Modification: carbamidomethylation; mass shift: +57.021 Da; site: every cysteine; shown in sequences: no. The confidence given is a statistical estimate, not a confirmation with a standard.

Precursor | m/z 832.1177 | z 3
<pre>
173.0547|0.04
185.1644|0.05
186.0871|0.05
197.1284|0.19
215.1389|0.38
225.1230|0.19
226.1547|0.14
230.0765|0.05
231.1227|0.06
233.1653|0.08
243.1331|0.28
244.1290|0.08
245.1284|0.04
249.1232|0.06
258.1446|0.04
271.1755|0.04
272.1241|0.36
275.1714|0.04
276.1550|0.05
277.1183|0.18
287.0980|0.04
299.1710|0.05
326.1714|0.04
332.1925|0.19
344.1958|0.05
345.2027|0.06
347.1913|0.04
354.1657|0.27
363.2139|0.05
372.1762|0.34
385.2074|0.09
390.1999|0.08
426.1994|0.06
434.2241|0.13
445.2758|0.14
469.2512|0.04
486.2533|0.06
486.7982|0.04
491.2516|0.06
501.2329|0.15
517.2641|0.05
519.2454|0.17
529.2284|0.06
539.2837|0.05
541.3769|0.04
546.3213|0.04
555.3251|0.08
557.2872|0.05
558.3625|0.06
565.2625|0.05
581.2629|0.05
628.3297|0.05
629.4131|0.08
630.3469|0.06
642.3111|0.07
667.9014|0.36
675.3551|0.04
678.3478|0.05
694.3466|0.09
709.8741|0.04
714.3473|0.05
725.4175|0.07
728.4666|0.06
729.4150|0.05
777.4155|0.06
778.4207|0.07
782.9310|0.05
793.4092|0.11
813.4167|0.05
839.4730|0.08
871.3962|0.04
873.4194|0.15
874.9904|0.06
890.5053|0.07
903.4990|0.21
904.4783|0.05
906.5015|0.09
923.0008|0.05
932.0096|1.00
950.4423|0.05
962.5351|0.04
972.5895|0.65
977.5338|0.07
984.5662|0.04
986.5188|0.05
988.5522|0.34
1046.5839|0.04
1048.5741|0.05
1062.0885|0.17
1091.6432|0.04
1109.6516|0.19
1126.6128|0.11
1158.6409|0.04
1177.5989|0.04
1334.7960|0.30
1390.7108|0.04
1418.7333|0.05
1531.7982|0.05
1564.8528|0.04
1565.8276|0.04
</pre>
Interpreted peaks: 275.1714 -> y3 +GAK | 332.1925 -> y4 +G | 445.2758 -> y5 +L | 558.3625 -> y6 +I | 728.4666 -> y8 +VA | 972.5895 -> y10 +PF | 486.7982 -> y10(2+) | 1109.6516 -> y11 +H | 555.3251 -> y11(2+) | 1334.7960 -> y13 +PK | 667.9014 -> y13(2+) | 725.4175 -> y14(2+) +D | 1564.8528 -> y15 +D | 782.9310 -> y15(2+) | 839.4730 -> y16(2+) +L | 874.9904 -> y17(2+) +A | 903.4990 -> y18(2+) +G | 932.0096 -> y19(2+) +G | 988.5522 -> y20(2+) +I | 1062.0885 -> y21(2+) +F | 1126.6128 -> y22(2+) +E | 243.1331 -> b2 +EL | 372.1762 -> b3 +E | 519.2454 -> b4 +F | 258.1446 -> y3-NH3 | 923.0008 -> y19-H2O(2+) | 225.1230 -> b2-H2O | 354.1657 -> b3-H2O | 501.2329 -> b4-H2O | 215.1389 -> a2 | 491.2516 -> a4 | 186.0871 -> int(GGA) | 226.1547 -> int(PK) | 245.1284 -> int(PF) | 249.1232 -> int(EF-CO) | 277.1183 -> int(EF) | 299.1710 -> int(IGGA) | 344.1958 -> int(PFV) | 363.2139 -> int(PKH) | 390.1999 -> int(LEF)
Suggested sequence: ELEFIGGALDDPKHPFVAILGGAK (prob. 0.99)
Mods: none; Molecular formula: C116H180N28O33; Calculated mass: 2493.3268 Da; Mass error: +1.8 ppm; Explained intensity: 64%; Species: Pseudoramibacter alactolyticus; Neutral mass: 2493.331 Da

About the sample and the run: Organisms in this study: Anaerostipes caccae and Pseudoramibacter alactolyticus. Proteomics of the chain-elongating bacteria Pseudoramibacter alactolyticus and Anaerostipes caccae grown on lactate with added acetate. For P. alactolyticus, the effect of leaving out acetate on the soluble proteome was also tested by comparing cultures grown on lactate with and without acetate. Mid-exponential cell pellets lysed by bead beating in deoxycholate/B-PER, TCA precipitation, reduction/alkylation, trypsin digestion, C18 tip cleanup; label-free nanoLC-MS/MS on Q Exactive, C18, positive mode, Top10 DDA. Conditions of this sample: material: cells; time: mid-exponential phase. Cleavage enzyme: trypsin. Instrument: Q Exactive; fragmentation: HCD.